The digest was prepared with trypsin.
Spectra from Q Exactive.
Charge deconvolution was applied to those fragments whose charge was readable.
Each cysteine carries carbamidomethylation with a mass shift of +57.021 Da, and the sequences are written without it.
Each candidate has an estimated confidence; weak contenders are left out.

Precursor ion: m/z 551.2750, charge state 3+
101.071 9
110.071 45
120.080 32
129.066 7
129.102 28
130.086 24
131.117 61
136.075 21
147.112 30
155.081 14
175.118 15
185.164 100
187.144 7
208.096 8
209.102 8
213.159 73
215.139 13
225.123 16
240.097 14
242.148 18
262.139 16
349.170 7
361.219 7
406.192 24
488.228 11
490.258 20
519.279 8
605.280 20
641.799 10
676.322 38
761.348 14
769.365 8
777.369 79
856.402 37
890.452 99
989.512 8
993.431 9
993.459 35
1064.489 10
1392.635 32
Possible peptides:
  LQQAFAHSSYLGSDK (confidence 0.99)
Mods: none; Elemental formula: C73H110N20O24; Calculated monoisotopic mass: 1650.8002 Da; Mass error: +1.8 ppm; Matched intensity: 42%; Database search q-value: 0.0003; Precursor neutral mass: 1650.803 Da; Residues whose order the peaks leave open: L1-Q2, A4-F5, S9-Y10
Assignments:
101.071 9 Imm-Q
110.071 45 Imm-H
120.080 32 Imm-F
129.066 7 ?
129.102 28 y1-H2O+
130.086 24 y1-NH3+
131.117 61 ?
136.075 21 Imm-Y
147.112 30 y1+
155.081 14 ?
175.118 15 ?
185.164 100 ?
187.144 7 ?
208.096 8 ?
209.102 8 ?
213.159 73 ?
215.139 13 ?
225.123 16 b2-NH3+
240.097 14 ?
242.148 18 b2+
262.139 16 y2+
349.170 7 y3+
361.219 7 ?
406.192 24 y4+
488.228 11 y9-H2O++
490.258 20 ?
519.279 8 y5+
605.280 20 ?
641.799 10 y12++
676.322 38 ?
761.348 14 y14-NH3++
769.365 8 y7+
777.369 79 ?
856.402 37 y8+
890.452 99 ?
989.512 8 ?
993.431 9 ?
993.459 35 y9+
1064.489 10 y10+
1392.635 32 y13-H2O+